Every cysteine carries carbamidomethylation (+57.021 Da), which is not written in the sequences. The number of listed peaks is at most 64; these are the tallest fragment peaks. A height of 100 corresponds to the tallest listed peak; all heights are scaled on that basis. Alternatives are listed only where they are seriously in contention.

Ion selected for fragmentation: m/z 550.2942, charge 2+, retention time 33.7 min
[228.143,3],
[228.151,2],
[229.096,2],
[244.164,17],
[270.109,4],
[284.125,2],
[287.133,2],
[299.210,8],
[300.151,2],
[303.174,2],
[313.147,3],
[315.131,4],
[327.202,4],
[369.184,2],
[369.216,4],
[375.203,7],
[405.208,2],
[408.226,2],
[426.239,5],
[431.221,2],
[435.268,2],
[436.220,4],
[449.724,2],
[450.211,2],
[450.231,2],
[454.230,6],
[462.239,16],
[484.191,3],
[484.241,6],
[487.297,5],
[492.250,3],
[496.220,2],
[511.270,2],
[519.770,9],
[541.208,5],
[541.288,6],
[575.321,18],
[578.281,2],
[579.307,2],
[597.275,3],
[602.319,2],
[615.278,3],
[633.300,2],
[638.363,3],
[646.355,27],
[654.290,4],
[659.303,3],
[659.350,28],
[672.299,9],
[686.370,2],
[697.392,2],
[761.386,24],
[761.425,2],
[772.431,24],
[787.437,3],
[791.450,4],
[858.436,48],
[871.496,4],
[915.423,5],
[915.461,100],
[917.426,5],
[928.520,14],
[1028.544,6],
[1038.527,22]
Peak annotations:
| m/z | ion |
|---|---|
| 244.164 | y2 |
| 375.203 | y3 |
| 462.239 | y4 |
| 575.321 | y5 |
| 646.355 | y6 |
| 761.386 | y7 |
| 858.436 | y8 |
| 915.461 | y9 |
| 1028.544 | y10 |
| 454.230 | b5 |
| 449.724 | y9-NH3(2+) |
| 436.220 | b5-H2O |
| 541.288 | parent-H2O(2+) |
| 270.109 | GPD internal |
| 284.125 | PDA internal |
| 484.241 | PDALS internal |
| 615.278 | PDALSM internal |
Plausible peptides:
  ALGPDALSMPK, probability 99%
Modifications: none
Formula: C48H82N12O15S
Bond coverage: 9 of 10
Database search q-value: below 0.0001
Protein: DNA polymerase III subunit gamma/tau (dnaX, A0A0H3C6E2)
Neutral mass: 1098.574 Da
Residues whose order the peaks leave open: P10-K11

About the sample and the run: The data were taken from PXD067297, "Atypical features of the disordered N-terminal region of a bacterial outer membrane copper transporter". The sample was taken from Caulobacter vibrioides NA1000. Conditions of this sample: strain: NA1000; medium: PYE. Proteolytic enzyme: trypsin. Analysis was carried out on timsTOF Pro.